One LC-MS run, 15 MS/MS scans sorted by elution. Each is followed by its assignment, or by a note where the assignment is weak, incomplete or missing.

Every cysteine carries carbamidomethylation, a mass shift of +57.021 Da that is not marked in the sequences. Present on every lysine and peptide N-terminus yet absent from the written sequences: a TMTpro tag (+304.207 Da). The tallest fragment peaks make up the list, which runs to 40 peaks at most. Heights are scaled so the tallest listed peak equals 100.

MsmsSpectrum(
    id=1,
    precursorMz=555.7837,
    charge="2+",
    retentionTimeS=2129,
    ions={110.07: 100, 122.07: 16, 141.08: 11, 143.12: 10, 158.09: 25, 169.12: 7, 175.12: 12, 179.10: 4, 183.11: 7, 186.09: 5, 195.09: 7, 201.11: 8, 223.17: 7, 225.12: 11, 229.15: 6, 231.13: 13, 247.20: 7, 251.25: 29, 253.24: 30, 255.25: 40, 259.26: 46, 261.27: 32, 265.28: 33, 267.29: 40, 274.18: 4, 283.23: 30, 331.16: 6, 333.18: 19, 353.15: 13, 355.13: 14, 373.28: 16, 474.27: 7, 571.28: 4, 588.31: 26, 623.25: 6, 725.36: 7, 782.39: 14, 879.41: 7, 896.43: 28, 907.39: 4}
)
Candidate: no reliable match

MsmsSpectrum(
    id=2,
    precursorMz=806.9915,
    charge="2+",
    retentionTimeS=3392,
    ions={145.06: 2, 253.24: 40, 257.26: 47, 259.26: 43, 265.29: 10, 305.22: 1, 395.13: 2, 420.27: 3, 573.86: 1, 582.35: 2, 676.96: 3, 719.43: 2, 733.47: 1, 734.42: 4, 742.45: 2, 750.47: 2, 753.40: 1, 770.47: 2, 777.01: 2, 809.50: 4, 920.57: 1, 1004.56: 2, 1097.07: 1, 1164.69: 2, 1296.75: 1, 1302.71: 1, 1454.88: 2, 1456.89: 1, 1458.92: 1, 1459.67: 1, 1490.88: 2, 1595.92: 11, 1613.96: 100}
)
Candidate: no reliable match

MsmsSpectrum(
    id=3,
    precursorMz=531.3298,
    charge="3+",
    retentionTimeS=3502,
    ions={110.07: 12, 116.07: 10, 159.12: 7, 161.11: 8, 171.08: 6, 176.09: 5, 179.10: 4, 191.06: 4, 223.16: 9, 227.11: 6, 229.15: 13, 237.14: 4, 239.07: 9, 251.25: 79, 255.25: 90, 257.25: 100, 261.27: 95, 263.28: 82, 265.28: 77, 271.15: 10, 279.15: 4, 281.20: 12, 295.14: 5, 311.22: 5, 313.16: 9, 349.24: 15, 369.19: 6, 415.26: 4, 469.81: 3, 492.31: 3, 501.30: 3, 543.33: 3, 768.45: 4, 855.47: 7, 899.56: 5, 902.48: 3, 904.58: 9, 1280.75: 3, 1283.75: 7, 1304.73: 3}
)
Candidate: KSPQSALPR, probability 60% / something unlisted, probability 40%
Ion assignments:
b3-NH3 904.58
y8 855.47
y7 768.45
y5 543.33

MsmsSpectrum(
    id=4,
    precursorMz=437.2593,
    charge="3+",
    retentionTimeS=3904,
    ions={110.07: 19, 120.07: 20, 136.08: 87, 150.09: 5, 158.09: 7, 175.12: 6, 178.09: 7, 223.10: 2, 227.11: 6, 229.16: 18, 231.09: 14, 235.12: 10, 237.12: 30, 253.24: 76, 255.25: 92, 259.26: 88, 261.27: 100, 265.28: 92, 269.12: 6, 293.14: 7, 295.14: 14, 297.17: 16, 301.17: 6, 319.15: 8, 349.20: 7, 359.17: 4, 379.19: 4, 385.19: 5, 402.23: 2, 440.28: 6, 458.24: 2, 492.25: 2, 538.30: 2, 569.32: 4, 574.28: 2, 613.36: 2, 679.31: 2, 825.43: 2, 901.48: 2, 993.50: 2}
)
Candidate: unassigned

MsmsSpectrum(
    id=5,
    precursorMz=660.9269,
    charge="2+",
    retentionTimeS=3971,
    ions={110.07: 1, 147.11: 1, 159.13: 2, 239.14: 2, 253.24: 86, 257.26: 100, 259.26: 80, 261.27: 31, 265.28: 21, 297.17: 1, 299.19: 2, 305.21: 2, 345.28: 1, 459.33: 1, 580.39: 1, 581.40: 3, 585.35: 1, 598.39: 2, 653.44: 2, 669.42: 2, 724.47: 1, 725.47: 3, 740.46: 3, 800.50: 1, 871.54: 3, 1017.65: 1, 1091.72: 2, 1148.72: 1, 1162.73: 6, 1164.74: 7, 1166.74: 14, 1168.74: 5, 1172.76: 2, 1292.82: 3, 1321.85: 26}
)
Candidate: unassigned

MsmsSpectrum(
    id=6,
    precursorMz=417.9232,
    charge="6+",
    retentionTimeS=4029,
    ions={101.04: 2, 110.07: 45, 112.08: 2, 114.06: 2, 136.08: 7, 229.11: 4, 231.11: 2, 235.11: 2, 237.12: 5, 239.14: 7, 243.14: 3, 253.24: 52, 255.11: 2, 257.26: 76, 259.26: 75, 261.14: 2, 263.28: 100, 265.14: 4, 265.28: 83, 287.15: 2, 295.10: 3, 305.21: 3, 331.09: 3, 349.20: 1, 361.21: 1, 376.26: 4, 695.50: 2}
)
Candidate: none found

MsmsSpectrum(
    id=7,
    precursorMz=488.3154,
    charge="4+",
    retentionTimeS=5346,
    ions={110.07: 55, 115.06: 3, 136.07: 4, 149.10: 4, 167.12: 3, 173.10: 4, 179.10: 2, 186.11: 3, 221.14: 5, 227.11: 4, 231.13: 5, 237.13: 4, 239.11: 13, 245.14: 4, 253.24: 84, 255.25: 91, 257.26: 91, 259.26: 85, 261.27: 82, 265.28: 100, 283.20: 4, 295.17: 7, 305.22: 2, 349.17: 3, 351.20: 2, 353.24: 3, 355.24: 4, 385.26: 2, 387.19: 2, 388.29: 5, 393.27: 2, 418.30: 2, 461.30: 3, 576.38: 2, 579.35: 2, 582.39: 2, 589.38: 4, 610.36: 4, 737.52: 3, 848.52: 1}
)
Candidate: no confident match

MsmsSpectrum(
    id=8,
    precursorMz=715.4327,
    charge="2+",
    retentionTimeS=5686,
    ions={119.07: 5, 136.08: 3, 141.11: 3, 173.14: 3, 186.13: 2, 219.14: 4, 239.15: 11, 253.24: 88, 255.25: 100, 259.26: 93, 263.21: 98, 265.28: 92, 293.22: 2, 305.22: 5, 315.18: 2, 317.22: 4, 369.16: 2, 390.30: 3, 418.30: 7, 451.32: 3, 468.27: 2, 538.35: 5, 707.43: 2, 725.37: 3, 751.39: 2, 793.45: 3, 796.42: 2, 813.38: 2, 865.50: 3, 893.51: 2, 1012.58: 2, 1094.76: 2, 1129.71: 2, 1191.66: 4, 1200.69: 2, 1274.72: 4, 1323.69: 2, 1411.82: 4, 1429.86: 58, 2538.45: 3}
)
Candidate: IFNNVSK, probability 80% / something unlisted, probability 20%
Ion assignments:
b1 418.30
whole tag 305.22
y2 538.35
b4 793.45
y5 865.50
a1 390.30
y1 451.32
y6 1012.58

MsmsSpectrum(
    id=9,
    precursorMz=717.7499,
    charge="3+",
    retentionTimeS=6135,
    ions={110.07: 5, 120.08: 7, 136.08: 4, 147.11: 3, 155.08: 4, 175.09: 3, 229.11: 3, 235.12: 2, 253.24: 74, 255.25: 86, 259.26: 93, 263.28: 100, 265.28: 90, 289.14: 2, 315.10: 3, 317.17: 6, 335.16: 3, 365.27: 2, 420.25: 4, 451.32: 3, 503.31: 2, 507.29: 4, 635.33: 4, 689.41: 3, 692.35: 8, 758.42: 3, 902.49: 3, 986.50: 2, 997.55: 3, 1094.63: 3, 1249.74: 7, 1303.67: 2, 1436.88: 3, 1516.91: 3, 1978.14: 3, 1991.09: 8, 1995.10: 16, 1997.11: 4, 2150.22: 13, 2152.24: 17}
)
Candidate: SENGRLVVQIDNAK, probability 55% / something unlisted, probability 45%
Ion assignments:
b4 692.35
b3 635.33
y11 1516.91
y1 451.32

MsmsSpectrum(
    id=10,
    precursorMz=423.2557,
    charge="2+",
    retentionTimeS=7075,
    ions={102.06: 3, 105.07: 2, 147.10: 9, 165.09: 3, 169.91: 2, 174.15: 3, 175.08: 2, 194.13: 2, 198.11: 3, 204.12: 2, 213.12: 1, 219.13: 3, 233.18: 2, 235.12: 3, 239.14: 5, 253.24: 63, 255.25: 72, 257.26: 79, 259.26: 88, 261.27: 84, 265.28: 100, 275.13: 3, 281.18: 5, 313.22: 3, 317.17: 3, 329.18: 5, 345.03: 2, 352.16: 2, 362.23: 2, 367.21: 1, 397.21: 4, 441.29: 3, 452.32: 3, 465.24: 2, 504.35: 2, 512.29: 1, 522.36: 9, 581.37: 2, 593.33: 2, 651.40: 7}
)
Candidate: none found

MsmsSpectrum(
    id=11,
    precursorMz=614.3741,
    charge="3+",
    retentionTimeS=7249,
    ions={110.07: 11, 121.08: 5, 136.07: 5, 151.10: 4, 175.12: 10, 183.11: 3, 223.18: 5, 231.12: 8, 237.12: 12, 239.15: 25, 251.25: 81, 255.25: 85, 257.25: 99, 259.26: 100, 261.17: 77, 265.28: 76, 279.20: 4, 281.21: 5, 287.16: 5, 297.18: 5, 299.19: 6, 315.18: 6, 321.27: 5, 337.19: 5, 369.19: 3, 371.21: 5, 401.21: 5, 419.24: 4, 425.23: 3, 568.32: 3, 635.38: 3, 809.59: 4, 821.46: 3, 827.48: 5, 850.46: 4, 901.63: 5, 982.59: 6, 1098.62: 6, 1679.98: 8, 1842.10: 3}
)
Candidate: ILNVDEFVKR, probability 25% / something unlisted, probability 75%
Ion assignments:
y1 175.12
y5 982.59

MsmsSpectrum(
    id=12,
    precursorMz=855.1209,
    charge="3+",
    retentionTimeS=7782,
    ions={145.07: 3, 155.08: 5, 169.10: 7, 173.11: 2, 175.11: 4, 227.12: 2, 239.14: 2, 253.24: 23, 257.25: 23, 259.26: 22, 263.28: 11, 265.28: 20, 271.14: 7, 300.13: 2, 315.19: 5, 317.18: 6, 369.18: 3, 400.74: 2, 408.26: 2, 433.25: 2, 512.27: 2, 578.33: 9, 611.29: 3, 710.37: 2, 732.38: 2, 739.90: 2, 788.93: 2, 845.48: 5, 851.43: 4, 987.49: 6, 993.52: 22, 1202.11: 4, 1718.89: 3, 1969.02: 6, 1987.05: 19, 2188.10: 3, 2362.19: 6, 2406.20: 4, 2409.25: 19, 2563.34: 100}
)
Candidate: ASDPGLPAMYLRPGAGISWGSR, probability 85% / something unlisted, probability 15%
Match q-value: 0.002
Ion assignments:
prec 2563.34
y19²⁺ 993.52
y10 987.49
y19-NH3 1969.02
b6 845.48
y16-NH3²⁺ 851.43
y21 2188.10
y16 1718.89
y13²⁺ 710.37
b12²⁺ 788.93
b5 732.38

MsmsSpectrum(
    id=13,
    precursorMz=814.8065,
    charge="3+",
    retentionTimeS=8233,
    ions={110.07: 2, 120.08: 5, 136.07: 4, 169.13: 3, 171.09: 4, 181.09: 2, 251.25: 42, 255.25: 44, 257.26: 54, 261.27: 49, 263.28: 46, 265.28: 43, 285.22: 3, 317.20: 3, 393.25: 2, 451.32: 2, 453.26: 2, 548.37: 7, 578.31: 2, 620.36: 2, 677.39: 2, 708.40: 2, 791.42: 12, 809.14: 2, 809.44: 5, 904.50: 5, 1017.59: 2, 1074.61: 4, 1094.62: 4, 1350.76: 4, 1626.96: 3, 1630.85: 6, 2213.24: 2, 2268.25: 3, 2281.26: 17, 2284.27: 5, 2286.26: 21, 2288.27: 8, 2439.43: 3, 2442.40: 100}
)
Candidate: SQCLSTLVRPVFGELK, probability 55% / ASNPKVLSSCPEIK, probability 5% / something unlisted, probability 40%
Ion assignments for the first candidate:
prec 2442.40
immonium F 120.08
prec-NH3³⁺ 809.14
y1 451.32
Looks chimeric with: GSEVNIIGIGTSVVTCPK [z=3] - y2 548.37, y3 708.40, b5 791.42, b6 904.50, b7 1017.59, b8 1074.61, y7 1094.62

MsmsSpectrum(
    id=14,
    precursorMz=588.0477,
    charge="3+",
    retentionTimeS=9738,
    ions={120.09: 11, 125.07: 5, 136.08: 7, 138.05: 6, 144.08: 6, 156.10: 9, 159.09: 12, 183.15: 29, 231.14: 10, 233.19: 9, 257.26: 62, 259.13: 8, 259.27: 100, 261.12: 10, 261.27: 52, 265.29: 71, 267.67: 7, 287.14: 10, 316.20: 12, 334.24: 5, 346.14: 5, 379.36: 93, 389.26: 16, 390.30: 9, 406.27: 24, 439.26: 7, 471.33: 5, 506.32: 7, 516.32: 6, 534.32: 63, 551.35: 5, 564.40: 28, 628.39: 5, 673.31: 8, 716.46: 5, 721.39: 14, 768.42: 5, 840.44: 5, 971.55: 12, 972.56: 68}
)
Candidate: unidentified

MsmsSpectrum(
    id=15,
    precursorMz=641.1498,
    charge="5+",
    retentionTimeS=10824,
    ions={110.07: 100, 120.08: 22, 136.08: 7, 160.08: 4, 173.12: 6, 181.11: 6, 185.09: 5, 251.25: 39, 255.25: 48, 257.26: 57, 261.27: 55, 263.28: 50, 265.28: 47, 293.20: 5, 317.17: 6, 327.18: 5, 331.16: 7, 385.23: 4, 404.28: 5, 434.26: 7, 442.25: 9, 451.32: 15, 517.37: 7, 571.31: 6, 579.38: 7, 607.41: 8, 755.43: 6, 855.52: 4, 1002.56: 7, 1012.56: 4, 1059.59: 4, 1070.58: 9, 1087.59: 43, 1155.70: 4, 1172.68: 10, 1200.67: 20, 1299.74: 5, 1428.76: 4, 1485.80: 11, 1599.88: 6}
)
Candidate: no confident match

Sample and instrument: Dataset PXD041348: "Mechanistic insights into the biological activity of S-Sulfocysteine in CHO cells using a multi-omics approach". Source species: Cricetulus griseus. Experimental condition: run type: fraction series; strain: CHO-K1 GS; material: cells; extract: tryptic peptides, high pH reversed-phase fraction; fraction: fraction 4. Proteolysis was carried out with trypsin. Which instrument? timsTOF Pro.